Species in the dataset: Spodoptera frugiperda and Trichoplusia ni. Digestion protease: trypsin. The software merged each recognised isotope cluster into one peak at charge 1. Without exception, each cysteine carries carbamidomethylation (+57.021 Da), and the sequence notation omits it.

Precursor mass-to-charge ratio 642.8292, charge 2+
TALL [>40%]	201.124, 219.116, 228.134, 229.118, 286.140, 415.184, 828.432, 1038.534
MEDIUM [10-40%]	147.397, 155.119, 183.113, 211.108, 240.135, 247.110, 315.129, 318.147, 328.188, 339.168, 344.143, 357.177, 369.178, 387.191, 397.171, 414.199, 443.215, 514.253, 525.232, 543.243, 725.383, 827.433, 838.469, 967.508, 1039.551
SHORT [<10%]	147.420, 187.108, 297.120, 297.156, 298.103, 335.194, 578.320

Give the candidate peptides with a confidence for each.
M[Oxidation]VAELFTAATSK - 99%

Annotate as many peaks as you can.
- 335.19: y3 +TSK
- 578.32: y6 +TAA
- 725.38: y7 +F
- 838.47: y8 +L
- 967.51: y9 +E
- 1038.53: y10 +A
- 247.11: b2 +M[Oxidation]V
- 318.15: b3 +A
- 183.11: b2-CH4SO
- 219.12: a2